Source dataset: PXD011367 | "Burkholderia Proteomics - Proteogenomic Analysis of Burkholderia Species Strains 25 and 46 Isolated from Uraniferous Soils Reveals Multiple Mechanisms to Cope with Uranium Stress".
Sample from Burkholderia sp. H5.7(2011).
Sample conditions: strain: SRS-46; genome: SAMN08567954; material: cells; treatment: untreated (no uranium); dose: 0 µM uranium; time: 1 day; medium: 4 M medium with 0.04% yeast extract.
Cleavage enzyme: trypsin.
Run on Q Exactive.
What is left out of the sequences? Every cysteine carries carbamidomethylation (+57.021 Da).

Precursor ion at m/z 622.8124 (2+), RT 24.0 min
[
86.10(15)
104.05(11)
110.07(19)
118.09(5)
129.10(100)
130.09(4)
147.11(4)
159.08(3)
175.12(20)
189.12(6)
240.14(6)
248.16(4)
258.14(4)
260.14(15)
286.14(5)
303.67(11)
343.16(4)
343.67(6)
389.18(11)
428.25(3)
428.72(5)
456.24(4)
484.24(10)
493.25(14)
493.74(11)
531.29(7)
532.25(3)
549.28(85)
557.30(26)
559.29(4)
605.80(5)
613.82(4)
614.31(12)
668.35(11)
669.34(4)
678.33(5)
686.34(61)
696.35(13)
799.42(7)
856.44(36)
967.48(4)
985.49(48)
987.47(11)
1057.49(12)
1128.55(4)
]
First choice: MKEGIHPNYR
Confidence: very high, 99%
Chemical formula: C54H85N17O15S
Monoisotopic mass: 1243.6132 Da
Precursor mass error: -2.4 ppm
Share of listed intensity explained: 65%
Precursor neutral mass: 1243.610 Da
Residues whose order the peaks leave open: P7-Y9
Peak labels: 86.10 = Imm-L/I, 104.05 = Imm-M, 110.07 = Imm-H, 175.12 = y(1), 240.14 = int(KE-H2O), 258.14 = int(KE), 260.14 = b(2), 343.67 = y(5)²⁺, 389.18 = b(3), 428.25 = int(KEGI), 428.72 = y(7)²⁺, 484.24 = y(8)-H2O²⁺, 493.25 = y(8)²⁺, 532.25 = y(4)-NH3, 549.28 = y(4), 557.30 = y(9)²⁺, 559.29 = b(5), 678.33 = b(6)-H2O, 686.34 = y(5), 696.35 = b(6), 799.42 = y(6), 856.44 = y(7), 967.48 = y(8)-H2O, 985.49 = y(8)